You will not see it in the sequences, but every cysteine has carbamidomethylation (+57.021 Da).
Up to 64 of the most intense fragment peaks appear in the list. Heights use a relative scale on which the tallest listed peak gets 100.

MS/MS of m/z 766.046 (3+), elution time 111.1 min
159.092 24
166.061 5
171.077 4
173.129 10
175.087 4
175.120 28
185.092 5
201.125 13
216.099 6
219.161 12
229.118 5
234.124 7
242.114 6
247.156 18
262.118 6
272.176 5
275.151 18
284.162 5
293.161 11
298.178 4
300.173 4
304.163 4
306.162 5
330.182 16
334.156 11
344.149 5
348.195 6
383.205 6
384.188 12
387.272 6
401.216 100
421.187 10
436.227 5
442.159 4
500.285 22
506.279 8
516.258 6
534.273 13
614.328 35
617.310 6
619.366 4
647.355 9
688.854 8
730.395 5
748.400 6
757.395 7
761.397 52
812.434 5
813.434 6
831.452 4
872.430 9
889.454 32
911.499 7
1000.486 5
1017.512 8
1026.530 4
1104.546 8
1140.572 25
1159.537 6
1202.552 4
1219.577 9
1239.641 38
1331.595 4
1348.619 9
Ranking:
#1 LSFWLTTVEDSQQFNVPER, 0.99
Modified residues: none
Theoretical neutral mass: 2295.1172 Da
Bonds covered: 16 of 18
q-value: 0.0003
Order taken from the database: L1-S2, T7-V8
Peaks accounted for: [(175.120, "y1"), (304.163, "y2"), (401.216, "y3"), (500.285, "y4"), (614.328, "y5"), (761.397, "y6"), (889.454, "y7"), (1017.512, "y8"), (1104.546, "y9"), (1219.577, "y10"), (1348.619, "y11"), (201.125, "b2"), (348.195, "b3"), (534.273, "b4"), (647.355, "b5"), (748.400, "b6"), (383.205, "y3-H2O"), (384.188, "y3-NH3"), (872.430, "y7-NH3"), (436.227, "y7-H2O++"), (1000.486, "y8-NH3"), (1202.552, "y10-NH3"), (1331.595, "y11-NH3"), (330.182, "b3-H2O"), (516.258, "b4-H2O"), (730.395, "b6-H2O"), (173.129, "a2"), (506.279, "a4"), (619.366, "a5"), (216.099, "int SQ"), (229.118, "int VE"), (234.124, "int FN-CO"), (262.118, "int FN"), (272.176, "int WL-CO"), (300.173, "int WL"), (306.162, "int FW-CO"), (334.156, "int FW"), (344.149, "int VED"), (421.187, "int SFW"), (159.092, "W immonium")]

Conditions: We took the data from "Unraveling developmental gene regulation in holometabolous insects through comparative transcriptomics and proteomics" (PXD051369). This sample is of Bombyx mori origin. Sample details: material: whole animal; time: pupa, day 3 post-pupation; stage: pupa. The protein sample was treated with trypsin for digestion. The peptide ions were fragmented by HCD; the mass spectrometer was Orbitrap Exploris 480.